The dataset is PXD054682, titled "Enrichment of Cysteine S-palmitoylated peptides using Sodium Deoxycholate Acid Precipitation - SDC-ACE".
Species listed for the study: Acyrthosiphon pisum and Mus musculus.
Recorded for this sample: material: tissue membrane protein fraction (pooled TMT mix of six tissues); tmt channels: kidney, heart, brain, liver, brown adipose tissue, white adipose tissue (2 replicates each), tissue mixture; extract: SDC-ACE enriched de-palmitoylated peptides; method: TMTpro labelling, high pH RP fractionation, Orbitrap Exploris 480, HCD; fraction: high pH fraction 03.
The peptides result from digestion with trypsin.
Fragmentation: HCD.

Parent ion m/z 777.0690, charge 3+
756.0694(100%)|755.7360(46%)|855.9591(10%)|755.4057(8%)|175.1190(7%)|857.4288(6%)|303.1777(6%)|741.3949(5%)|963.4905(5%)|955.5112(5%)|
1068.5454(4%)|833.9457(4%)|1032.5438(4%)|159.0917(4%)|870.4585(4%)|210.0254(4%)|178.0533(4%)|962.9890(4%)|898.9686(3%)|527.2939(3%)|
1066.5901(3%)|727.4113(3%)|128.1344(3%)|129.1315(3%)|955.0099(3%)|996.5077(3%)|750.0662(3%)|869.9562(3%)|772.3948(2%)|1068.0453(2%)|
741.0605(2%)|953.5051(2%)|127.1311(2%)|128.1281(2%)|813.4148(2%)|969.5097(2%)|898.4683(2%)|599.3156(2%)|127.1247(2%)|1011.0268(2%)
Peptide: IAREEGVPTLWRGC[+57.0215]IPTM[+15.9949]AR [0.90]
Mods: carbamidomethylation on C14 and oxidation on M18
Chemical formula: C100H165N31O29S2
Precursor mass error: +0.9 ppm
Explained intensity: 68%
Bonds covered: 7 of 19
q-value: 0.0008
From protein: Mitochondrial 2-oxoglutarate/malate carrier protein (Slc25a11, Q9CR62)
Protein's organism: Mus musculus
Precursor neutral mass: 2328.185 Da
Marked peaks: 159.0917: Imm-W, 175.1190: y1, 527.2939: y5-CH4SO, 599.3156: b5, 727.4113: a7, 755.4057: b7, 755.7360: p-CH4SO+++, 756.0694: p-CH4SO+++ M+1, 813.4148: b14++, 857.4288: y15-NH3++, 869.9562: b15++, 870.4585: b15++ M+1, 953.5051: b9, 1066.5901: b10